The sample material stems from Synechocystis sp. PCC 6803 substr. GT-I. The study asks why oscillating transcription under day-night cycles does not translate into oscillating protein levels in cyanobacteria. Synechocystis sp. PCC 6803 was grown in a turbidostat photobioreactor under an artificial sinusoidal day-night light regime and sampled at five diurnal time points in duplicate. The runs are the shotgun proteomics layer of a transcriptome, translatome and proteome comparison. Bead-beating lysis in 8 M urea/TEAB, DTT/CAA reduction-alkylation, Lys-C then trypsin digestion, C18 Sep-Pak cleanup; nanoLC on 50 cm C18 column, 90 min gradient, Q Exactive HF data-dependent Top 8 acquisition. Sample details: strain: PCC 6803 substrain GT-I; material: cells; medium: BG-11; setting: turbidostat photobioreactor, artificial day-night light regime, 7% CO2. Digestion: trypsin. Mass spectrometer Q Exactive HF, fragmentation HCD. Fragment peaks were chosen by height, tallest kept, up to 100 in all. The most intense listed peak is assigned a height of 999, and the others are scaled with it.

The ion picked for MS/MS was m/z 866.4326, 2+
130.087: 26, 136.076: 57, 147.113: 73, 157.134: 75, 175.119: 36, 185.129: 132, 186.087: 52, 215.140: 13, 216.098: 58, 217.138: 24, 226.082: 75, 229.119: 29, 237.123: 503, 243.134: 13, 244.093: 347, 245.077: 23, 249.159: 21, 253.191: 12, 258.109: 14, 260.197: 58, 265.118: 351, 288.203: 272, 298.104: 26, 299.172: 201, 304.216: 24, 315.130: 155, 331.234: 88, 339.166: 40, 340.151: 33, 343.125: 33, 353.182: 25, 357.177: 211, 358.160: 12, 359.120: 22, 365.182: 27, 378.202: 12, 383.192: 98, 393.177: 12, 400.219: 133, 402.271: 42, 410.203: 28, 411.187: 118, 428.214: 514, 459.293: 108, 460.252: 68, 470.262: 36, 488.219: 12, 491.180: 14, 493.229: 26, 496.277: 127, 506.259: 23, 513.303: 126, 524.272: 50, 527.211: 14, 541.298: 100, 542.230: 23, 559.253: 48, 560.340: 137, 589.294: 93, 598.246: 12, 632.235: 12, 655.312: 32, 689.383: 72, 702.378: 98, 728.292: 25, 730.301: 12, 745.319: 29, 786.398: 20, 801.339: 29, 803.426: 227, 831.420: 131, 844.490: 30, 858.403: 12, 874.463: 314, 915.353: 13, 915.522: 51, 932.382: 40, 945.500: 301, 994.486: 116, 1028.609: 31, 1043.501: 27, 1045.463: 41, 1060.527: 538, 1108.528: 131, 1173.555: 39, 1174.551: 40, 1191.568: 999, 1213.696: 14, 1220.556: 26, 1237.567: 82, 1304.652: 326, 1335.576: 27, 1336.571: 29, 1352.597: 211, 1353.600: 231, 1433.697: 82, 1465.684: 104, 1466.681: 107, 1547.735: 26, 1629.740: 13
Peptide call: LANEIMDAANETGAAIK
How sure: firm, 99%
Modifications: none
Calculated monoisotopic mass: 1730.8509 Da
Matched intensity: 61%
Bonds covered: 15 of 16
Organism: Synechocystis sp.
Neutral mass: 1730.851 Da
Order not shown by the fragments: L1-A2
Ions assigned: {"147.113": "y1", "260.197": "y2", "331.234": "y3", "402.271": "y4", "459.293": "y5", "560.340": "y6", "689.383": "y7", "803.426": "y8", "874.463": "y9", "945.500": "y10", "1060.527": "y11", "1191.568": "y12", "1304.652": "y13", "1433.697": "y14", "1547.735": "y15", "185.129": "b2", "299.172": "b3", "428.214": "b4", "541.298": "b5", "858.403": "b8", "130.087": "y1-NH3", "786.398": "y8-NH3", "1173.555": "y12-H2O", "1174.551": "y12-NH3", "410.203": "b4-H2O", "411.187": "b4-NH3", "524.272": "b5-NH3", "655.312": "b6-NH3", "157.134": "a2", "400.219": "a4", "513.303": "a5", "186.087": "int. AN", "215.140": "int. EI-CO", "216.098": "int. NE-CO", "226.082": "int. NE-H2O", "243.134": "int. EI", "244.093": "int. NE", "258.109": "int. DAA", "315.130": "int. ANE", "339.166": "int. NEI-H2O", "357.177": "int. NEI", "488.219": "int. NEIM"}
Likely interfering peptide: TYIDENYEIEGDLR (2+), giving y1 175.119, b2 265.118, y2 288.203, b3 378.202, y4 460.252, b4 493.229, y5 589.294, y6 702.378, y7 831.420, y8 994.486, y9 1108.528, y10 1237.567, y11 1352.597, y12 1465.684